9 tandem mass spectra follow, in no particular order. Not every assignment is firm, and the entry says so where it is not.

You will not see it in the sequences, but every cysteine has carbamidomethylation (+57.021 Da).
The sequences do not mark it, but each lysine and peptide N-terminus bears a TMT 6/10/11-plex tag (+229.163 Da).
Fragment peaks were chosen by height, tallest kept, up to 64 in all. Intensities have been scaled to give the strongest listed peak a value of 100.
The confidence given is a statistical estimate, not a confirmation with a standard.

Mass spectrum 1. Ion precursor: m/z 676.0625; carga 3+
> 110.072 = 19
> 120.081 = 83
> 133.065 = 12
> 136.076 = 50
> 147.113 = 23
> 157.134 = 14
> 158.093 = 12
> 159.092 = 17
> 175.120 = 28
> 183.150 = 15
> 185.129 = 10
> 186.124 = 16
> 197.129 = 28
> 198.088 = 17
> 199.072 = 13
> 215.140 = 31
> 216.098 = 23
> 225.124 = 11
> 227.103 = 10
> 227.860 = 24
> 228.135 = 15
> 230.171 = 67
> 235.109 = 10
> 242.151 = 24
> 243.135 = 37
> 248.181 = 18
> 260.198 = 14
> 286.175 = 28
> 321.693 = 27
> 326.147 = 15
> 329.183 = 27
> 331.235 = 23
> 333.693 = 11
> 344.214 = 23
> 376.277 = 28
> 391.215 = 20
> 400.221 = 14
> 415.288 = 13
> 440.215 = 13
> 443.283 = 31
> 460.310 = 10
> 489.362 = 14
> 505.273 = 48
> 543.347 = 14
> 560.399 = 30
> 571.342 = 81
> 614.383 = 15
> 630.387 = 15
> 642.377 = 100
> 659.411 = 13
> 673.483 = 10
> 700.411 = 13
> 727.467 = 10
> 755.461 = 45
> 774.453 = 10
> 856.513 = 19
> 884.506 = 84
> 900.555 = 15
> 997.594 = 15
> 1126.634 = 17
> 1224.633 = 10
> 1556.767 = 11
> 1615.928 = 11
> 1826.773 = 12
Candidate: none found

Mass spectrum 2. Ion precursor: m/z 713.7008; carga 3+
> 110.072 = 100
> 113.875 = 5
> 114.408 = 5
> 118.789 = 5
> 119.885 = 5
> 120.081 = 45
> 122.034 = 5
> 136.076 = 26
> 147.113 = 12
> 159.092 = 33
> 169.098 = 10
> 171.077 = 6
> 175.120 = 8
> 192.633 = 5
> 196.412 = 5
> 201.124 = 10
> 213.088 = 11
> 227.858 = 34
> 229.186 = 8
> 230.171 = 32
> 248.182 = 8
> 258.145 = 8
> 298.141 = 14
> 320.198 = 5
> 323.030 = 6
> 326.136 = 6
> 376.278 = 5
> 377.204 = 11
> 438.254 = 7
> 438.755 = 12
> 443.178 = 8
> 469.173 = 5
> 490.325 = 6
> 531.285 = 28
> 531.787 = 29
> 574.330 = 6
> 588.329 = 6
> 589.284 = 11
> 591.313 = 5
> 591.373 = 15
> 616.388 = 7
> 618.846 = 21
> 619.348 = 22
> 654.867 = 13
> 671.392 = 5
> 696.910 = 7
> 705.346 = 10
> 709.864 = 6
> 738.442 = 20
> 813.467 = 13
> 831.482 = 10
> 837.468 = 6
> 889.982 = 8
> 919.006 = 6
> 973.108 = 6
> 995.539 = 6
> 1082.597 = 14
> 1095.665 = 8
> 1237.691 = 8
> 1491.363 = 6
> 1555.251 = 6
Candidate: unassigned

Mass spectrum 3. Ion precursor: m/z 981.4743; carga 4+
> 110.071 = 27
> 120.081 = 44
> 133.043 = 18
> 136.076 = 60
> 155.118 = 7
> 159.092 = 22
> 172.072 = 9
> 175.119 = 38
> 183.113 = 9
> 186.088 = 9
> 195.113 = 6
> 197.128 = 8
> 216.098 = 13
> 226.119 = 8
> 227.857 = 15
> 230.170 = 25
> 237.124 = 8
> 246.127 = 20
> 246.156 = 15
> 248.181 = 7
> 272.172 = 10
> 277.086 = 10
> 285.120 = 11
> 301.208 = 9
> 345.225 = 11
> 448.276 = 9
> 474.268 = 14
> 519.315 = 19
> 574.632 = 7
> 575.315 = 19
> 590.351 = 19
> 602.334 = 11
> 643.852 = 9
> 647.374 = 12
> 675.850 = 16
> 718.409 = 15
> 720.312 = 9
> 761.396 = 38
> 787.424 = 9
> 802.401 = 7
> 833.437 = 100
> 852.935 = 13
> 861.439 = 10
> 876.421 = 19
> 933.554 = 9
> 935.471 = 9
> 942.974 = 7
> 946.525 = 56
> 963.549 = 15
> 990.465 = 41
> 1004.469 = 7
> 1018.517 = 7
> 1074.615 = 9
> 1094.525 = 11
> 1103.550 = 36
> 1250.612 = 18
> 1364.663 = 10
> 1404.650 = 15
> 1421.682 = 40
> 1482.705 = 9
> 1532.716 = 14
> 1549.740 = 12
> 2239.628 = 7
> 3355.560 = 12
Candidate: none found

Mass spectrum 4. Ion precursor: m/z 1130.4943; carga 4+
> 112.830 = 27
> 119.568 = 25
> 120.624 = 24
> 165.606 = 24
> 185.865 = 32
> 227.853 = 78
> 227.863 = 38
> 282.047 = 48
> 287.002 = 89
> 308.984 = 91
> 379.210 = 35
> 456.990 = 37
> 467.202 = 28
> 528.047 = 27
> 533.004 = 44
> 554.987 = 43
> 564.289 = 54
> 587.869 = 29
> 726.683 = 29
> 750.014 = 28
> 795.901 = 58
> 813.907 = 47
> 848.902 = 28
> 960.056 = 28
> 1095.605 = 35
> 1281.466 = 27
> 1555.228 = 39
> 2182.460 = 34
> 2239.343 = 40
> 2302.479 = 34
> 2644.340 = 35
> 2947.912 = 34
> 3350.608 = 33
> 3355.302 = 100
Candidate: no reliable match

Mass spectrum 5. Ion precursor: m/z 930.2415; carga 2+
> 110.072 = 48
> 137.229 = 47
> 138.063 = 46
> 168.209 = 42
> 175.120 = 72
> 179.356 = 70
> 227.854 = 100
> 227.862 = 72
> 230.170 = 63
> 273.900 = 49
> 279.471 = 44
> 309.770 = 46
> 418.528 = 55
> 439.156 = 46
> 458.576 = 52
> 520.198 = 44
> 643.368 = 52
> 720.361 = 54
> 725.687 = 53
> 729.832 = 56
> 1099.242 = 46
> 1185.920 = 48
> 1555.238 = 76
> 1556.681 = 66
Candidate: no confident match

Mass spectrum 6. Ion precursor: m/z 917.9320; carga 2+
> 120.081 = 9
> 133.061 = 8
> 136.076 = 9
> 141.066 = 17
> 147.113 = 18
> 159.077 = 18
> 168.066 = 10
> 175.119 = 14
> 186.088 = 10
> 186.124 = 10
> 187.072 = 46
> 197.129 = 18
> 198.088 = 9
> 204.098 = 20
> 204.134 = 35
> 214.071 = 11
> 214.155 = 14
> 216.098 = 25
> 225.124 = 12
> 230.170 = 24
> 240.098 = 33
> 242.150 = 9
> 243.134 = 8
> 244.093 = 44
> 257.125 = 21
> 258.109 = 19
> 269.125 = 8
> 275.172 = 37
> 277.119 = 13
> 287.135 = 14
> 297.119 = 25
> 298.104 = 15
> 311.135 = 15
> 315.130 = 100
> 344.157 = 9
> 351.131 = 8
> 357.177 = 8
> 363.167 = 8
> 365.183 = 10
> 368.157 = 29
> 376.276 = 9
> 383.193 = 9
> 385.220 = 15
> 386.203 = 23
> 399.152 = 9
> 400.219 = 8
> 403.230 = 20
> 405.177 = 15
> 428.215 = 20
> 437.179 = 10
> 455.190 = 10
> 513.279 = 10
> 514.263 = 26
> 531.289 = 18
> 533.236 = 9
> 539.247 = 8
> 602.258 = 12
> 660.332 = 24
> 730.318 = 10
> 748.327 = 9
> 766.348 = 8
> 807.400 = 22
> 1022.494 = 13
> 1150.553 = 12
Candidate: none found

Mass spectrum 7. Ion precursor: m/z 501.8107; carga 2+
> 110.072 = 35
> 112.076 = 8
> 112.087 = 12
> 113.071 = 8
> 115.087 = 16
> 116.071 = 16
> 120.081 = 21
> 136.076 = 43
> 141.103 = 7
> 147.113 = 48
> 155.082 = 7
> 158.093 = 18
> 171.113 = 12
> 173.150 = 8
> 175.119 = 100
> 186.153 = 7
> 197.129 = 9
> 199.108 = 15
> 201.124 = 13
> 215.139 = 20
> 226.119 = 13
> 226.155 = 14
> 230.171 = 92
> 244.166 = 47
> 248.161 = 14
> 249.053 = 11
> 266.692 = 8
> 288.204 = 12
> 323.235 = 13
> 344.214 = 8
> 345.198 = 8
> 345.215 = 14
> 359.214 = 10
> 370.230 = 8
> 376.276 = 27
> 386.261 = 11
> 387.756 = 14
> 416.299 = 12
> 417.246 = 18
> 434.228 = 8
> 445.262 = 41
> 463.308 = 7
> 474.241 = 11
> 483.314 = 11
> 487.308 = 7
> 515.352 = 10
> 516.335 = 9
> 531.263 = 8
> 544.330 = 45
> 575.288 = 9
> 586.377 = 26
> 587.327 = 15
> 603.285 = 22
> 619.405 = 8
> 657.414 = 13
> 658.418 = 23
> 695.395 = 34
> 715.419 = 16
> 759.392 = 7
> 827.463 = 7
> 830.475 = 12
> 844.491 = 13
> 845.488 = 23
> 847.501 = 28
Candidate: IGSVELR (prob. 40%)
Peak identities:
y(1) 175.119
tag ion 230.171
b(4) 586.377
y(3) 417.246
y(1)-NH3 158.093
b(5) 715.419
imm(R-NH3) 112.087
y(2) 288.204
b(3) 487.308

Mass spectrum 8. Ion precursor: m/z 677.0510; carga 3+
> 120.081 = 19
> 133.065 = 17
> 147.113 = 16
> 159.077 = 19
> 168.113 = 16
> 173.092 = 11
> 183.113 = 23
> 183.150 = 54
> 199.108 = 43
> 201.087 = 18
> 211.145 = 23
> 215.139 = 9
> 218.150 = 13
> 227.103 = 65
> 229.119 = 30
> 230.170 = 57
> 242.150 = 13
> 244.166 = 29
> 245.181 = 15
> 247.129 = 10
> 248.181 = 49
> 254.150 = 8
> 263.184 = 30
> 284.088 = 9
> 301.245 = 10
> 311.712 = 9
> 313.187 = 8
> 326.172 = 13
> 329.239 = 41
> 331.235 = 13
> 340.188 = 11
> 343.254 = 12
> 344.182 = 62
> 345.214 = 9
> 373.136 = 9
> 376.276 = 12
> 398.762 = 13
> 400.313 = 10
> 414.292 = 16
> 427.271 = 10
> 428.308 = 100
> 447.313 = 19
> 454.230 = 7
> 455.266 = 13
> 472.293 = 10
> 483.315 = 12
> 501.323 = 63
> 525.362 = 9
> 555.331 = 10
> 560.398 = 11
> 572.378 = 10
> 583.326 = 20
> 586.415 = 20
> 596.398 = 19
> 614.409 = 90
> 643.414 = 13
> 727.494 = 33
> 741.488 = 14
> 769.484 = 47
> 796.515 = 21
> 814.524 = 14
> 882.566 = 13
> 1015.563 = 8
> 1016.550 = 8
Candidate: unidentified

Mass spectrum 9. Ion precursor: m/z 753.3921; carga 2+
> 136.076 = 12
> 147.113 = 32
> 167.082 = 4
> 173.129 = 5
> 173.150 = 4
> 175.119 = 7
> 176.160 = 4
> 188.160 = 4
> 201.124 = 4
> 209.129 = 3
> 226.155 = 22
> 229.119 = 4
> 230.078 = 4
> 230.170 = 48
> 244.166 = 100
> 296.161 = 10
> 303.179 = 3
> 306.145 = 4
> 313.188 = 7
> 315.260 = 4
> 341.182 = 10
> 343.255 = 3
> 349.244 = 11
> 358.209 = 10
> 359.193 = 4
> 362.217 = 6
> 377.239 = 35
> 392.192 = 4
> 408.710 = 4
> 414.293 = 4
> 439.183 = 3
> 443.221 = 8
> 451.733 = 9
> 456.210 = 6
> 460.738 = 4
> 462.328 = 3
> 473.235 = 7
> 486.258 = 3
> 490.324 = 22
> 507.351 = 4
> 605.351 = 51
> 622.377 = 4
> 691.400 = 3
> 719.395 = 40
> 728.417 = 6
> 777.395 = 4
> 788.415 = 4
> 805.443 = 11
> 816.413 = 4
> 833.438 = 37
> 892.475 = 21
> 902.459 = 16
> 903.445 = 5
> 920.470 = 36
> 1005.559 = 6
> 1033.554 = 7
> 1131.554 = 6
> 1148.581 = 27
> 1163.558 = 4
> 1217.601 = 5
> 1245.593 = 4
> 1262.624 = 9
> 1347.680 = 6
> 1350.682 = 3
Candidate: not identified

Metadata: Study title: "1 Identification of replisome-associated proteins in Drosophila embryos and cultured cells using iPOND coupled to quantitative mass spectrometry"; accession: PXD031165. The sample was prepared from Drosophila melanogaster. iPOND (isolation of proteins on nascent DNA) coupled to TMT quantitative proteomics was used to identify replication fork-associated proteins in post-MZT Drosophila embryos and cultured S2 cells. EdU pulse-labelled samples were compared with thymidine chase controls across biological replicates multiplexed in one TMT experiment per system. Sample conditions: extract: iPOND streptavidin pull-down of EdU-labelled nascent chromatin; multiplexed conditions: EdU pulse and thymidine chase replicates. Proteolysis: trypsin. The spectra were recorded with HCD fragmentation.